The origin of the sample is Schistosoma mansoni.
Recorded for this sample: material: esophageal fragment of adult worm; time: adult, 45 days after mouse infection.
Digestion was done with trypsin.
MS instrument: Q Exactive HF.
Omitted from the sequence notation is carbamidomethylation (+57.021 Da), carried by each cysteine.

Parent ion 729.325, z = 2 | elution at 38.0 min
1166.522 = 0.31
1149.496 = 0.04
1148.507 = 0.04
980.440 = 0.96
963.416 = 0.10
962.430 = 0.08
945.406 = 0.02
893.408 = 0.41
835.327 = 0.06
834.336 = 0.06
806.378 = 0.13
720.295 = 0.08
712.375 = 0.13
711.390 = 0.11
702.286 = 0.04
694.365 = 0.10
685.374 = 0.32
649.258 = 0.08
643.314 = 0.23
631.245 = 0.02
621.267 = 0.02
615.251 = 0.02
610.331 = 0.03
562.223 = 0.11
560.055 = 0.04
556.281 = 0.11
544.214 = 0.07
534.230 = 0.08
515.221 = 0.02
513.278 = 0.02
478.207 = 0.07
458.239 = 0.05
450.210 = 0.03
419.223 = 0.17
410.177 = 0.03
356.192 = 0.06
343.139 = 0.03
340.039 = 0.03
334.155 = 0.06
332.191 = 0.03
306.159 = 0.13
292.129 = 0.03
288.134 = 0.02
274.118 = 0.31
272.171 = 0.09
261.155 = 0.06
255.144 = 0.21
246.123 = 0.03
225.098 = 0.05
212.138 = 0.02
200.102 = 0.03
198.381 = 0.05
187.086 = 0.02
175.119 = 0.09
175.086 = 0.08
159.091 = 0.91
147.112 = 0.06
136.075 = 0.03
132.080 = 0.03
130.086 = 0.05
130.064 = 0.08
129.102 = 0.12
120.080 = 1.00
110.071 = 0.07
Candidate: GSFWSSYSHSANK
Certainty: 0.99
Modifications: none
Molecular formula: C65H88N18O21
Protein: Sm 20.8 (Sm 20.8, P91804)
Residues: 145-157
Neutral mass: 1456.635 Da
Annotation:
110.071  imm(H)
120.080  imm(F)
129.102  y1-H2O
130.086  y1-NH3
136.075  imm(Y)
147.112  y1
159.091  imm(W)
225.098  int. SH
261.155  y2
274.118  b3-H2O
292.129  b3
306.159  int. FW-CO
332.191  y3
334.155  int. FW
410.177  int. HSAN
419.223  y4
450.210  a4
478.207  b4
556.281  y5
643.314  y6
806.378  y7
893.408  y8
962.430  y9-H2O
963.416  y9-NH3
980.440  y9
1148.507  y10-H2O
1149.496  y10-NH3
1166.522  y10